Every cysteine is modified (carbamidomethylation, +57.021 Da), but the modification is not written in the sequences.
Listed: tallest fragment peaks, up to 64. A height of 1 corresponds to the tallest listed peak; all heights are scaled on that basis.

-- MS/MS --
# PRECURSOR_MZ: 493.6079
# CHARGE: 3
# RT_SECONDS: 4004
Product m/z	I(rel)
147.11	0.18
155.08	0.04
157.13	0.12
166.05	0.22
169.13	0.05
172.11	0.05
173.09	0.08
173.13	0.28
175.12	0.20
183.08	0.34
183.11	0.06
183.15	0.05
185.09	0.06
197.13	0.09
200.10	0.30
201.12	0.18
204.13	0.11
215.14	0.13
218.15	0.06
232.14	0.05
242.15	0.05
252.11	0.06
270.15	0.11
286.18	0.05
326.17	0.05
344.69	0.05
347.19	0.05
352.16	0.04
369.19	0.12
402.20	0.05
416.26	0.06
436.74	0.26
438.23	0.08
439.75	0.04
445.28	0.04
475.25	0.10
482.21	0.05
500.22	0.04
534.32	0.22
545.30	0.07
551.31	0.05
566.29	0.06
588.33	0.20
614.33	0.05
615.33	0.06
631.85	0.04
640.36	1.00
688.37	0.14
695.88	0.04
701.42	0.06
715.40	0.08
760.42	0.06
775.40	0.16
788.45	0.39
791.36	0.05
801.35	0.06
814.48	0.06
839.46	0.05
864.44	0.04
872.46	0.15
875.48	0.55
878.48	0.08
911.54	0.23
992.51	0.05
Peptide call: AQPDRPVGLEQLR (0.99)
Modified residues: none; Elemental formula: C63H107N21O20; Monoisotopic mass: 1477.8001 Da; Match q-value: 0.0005; Protein's organism: Rattus norvegicus; Observed mass: 1477.802 Da; Order taken from the database: A1-Q2, P3-D4, G8-L9, Q11-L12
Matched peaks:
a2 172.11
y1 175.12
b2-NH3 183.08
b2 200.10
internal PDR 369.19
y3 416.26
y9(2+) 534.32
y4 545.30
y11-NH3(2+) 631.85
y11(2+) 640.36
y12-NH3(2+) 695.88
y6 715.40
y7 814.48
y8 911.54

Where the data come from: The sample comes from Rattus norvegicus. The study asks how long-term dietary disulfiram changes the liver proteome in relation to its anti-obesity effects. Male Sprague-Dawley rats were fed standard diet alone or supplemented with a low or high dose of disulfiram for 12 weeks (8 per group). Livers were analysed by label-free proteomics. Protease for the digest: trypsin. Setup: Q Exactive, HCD.